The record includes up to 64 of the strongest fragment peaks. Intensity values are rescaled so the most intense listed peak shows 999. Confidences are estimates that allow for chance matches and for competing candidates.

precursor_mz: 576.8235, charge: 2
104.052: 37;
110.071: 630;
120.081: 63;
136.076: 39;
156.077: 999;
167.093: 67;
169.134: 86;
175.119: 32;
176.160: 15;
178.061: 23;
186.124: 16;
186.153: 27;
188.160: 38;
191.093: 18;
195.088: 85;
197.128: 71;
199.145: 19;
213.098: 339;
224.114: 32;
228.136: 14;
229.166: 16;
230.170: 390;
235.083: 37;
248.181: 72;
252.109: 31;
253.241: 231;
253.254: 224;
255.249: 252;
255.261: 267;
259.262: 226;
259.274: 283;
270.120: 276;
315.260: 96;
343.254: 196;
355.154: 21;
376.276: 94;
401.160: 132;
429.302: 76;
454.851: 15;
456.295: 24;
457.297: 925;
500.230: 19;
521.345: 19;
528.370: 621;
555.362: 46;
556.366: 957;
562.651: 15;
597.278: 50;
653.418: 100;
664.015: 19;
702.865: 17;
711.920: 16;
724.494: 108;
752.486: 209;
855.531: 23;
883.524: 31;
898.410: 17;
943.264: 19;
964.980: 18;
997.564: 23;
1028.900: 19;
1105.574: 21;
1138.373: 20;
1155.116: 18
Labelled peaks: 156.077 y1 +H; 213.098 y2 +G; 270.120 y3 +G; 401.160 y4 +M; 500.230 y5 +V; 597.278 y6 +P; 343.254 b1 +[TMT6plex]-L; 457.297 b2 +N; 556.366 b3 +V; 653.418 b4 +P; 752.486 b5 +V; 883.524 b6 +M; 997.564 b8 +GG; 195.088 y2-H2O; 252.109 y3-H2O; 315.260 a1; 429.302 a2; 528.370 a3; 724.494 a5; 855.531 a6; 169.134 int VP-CO; 197.128 int VP; 104.052 imm(M); 110.071 imm(H); 230.170 intact tag
Leading candidate: [TMT6plex]-LNVPVMGGH (99%)
Formula: C48[13C]4H86N13[15N]O13S
Error: +0.0 ppm
Explained intensity: 73%
Bonds covered: 8 of 8
Termini: one end was not made by the enzyme
Stretches of unproven order: none

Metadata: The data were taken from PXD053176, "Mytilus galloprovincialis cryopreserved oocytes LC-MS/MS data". The sample material stems from Mytilus galloprovincialis. Sample details: material: oocytes; multiplexed conditions: seawater control, DMSO 1.5 M, ethylene glycol 1.5 M, each cryoprotectant with flash freezing or monitored slow freezing; fraction: 6. Digestion was done with trypsin. The instrument used was LTQ Orbitrap Elite.